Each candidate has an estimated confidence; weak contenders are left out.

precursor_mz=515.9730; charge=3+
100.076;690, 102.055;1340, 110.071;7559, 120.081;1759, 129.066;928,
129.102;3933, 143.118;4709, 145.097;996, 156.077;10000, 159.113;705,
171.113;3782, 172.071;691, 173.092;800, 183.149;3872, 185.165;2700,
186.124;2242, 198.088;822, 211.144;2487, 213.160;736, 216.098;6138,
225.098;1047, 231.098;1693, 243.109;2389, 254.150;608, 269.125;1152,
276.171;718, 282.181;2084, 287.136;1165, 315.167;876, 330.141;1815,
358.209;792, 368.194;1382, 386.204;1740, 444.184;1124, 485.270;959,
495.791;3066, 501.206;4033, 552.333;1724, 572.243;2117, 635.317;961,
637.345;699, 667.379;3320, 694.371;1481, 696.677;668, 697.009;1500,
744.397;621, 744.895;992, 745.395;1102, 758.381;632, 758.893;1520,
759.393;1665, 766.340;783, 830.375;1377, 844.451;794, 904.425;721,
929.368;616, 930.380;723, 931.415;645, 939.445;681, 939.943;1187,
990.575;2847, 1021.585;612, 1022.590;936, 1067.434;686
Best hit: VITELPSDKKFLR
Confidence: highly likely
Elemental formula: C71H120N18O20; Calculated monoisotopic mass: 1544.8926 Da; Precursor error: +2.9 ppm; Share of listed intensity explained: 15%; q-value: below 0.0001; Protein match: oxoglutarate dehydrogenase (succinyl-transferring) (Celly_1820, F0RC09); Organism: Cellulophaga lytica; Residues whose order the peaks leave open: V1-I2, T3-E4, P6-R13
Fragment ions:
100.076;690 unassigned, 102.055;1340 immonium E, 110.071;7559 unassigned, 120.081;1759 immonium F, 129.066;928 unassigned,
129.102;3933 unassigned, 143.118;4709 unassigned, 145.097;996 unassigned, 156.077;10000 unassigned, 159.113;705 unassigned,
171.113;3782 unassigned, 172.071;691 unassigned, 173.092;800 unassigned, 183.149;3872 unassigned, 185.165;2700 a2,
186.124;2242 unassigned, 198.088;822 unassigned, 211.144;2487 unassigned, 213.160;736 b2, 216.098;6138 unassigned,
225.098;1047 unassigned, 231.098;1693 unassigned, 243.109;2389 unassigned, 254.150;608 unassigned, 269.125;1152 unassigned,
276.171;718 unassigned, 282.181;2084 unassigned, 287.136;1165 unassigned, 315.167;876 unassigned, 330.141;1815 unassigned,
358.209;792 unassigned, 368.194;1382 unassigned, 386.204;1740 unassigned, 444.184;1124 unassigned, 485.270;959 unassigned,
495.791;3066 y8++, 501.206;4033 unassigned, 552.333;1724 y9++, 572.243;2117 unassigned, 635.317;961 unassigned,
637.345;699 unassigned, 667.379;3320 y11++, 694.371;1481 unassigned, 696.677;668 unassigned, 697.009;1500 unassigned,
744.397;621 unassigned, 744.895;992 unassigned, 745.395;1102 unassigned, 758.381;632 unassigned, 758.893;1520 unassigned,
759.393;1665 unassigned, 766.340;783 unassigned, 830.375;1377 unassigned, 844.451;794 unassigned, 904.425;721 unassigned,
929.368;616 unassigned, 930.380;723 unassigned, 931.415;645 unassigned, 939.445;681 unassigned, 939.943;1187 unassigned,
990.575;2847 y8, 1021.585;612 unassigned, 1022.590;936 unassigned, 1067.434;686 unassigned
Likely also present: VATNVPLAFKIDHVHNNEAGNSSH/5 at m/z 515.06, with 156.077 y1, 171.113 b2, 243.109 y2, 330.141 y3, 386.204 b4, 444.184 y4, 485.270 b5, 501.206 y5, 572.243 y6, 929.368 y9

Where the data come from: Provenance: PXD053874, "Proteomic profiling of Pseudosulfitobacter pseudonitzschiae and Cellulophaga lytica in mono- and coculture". Species in the dataset: Cellulophaga lytica and Pseudosulfitobacter pseudonitzschiae. Experimental condition: material: cells from agar colonies; medium: RMAR agar (1.2% agar). Digestion protease: trypsin. Setup: Orbitrap Exploris 480, HCD.